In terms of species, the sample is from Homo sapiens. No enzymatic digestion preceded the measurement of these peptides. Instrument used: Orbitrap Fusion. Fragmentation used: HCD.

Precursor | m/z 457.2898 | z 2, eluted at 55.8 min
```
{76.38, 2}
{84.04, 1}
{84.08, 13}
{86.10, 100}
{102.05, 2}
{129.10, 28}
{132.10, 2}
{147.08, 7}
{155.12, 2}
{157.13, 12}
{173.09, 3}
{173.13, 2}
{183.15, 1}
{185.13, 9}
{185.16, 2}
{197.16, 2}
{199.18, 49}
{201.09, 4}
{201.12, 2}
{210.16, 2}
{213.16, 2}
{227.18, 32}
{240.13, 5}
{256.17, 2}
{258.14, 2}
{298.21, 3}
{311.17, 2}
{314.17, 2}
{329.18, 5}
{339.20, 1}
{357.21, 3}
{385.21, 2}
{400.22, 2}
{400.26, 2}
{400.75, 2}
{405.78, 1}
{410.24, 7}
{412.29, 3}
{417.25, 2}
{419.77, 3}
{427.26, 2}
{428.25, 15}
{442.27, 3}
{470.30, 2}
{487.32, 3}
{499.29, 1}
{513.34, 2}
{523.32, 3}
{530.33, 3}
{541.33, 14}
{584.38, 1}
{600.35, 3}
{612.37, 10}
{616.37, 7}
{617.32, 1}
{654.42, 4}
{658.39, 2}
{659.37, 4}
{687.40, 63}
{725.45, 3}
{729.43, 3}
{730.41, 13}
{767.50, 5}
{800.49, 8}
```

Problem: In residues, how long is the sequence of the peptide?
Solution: Length: 9 residues.

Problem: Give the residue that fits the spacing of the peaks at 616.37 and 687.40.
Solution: Between the peaks lies a gap of 71.03, matching alanine (A), for which the residue mass is 71.04.

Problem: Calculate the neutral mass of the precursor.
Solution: 912.565 Da, where the mass equals 2 times (m/z − 1.00728).

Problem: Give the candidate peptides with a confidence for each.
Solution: LLAEKVLAG
ID confidence: very strong

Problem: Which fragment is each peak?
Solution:
84.04,immonium E-H2O
84.08,immonium K-NH3
86.10,immonium L/I
102.05,immonium E
147.08,y2
157.13,internal LA-CO
173.09,internal AE-CO
185.13,internal LA
185.16,internal VL-CO
199.18,a2
201.09,internal AE
213.16,internal VL
227.18,b2
240.13,internal EK-H2O
258.14,internal EK
298.21,b3
311.17,internal AEK-H2O
314.17,internal LAE
329.18,internal AEK
339.20,internal EKV-H2O
357.21,internal EKV
400.75,y8 2+
412.29,internal KVLA
419.77,b8 2+
427.26,b4
428.25,internal AEKV
442.27,internal LAEK
470.30,y5-NH3
487.32,y5
616.37,y6
654.42,b6
687.40,y7
767.50,b7
800.49,y8